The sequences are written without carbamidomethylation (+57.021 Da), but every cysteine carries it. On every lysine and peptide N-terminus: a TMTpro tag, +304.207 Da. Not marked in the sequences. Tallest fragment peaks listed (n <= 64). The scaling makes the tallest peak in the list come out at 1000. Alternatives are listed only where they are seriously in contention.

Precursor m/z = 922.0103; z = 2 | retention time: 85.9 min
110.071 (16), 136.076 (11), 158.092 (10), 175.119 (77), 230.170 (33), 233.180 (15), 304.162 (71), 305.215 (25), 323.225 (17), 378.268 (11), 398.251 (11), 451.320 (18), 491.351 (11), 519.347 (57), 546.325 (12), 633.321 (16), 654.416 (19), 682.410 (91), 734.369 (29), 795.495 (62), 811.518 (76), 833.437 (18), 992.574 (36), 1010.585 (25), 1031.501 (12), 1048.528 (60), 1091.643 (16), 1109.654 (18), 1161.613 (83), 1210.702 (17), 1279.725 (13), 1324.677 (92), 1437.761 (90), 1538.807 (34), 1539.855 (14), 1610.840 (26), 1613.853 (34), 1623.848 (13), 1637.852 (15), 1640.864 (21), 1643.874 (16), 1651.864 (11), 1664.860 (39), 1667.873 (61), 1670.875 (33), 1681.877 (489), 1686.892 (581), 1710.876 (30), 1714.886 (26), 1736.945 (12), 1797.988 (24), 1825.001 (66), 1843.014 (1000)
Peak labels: 175.119 is y1 +R, 304.162 is y2 +E, 633.321 is y5 +SIE, 734.369 is y6 +T, 833.437 is y7 +V, 1048.528 is y9 +QS, 1161.613 is y10 +L, 1324.677 is y11 +Y, 1437.761 is y12 +L, 519.347 is b2 +TL, 682.410 is b3 +Y, 795.495 is b4 +L, 1010.585 is b6 +QS, 1109.654 is b7 +V, 1210.702 is b8 +T, 1539.855 is b11 +SIE, 158.092 is y1-NH3, 1031.501 is y9-NH3, 992.574 is b6-H2O, 1091.643 is b7-H2O, 1279.725 is b9-H2O, 1651.864 is b12-NH3, 378.268 is a1, 491.351 is a2, 654.416 is a3, 1843.014 is precursor, 136.076 is imm(Y), 305.215 is intact tag
Peptide call: TLYLQSVTSIEER [0.99]
Chemical formula: C75[13C]7H136N18[15N]2O27 | Monoisotopic mass: 1842.0059 Da | Precursor mass error: +0.1 ppm | Explained intensity: 54% | Backbone bonds with an ion: 9 of 12 | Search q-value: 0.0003 | Species: Rattus norvegicus | Measured neutral mass: 1842.006 Da | Stretches of unproven order: Q5-S6, S9-E11

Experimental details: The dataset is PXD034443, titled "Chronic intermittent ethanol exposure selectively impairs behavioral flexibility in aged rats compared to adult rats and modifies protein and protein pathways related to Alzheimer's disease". The sample was prepared from Rattus norvegicus. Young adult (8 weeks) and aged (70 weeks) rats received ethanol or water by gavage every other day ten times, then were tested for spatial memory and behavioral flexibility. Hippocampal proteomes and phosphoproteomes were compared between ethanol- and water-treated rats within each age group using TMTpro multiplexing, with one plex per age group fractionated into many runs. Recorded for this sample: material: hippocampus; time: young adult (8 weeks old at start); tmt mix: ethanol gavage and water gavage rats; fraction: 4. Digested with trypsin. Which instrument? Q Exactive HF.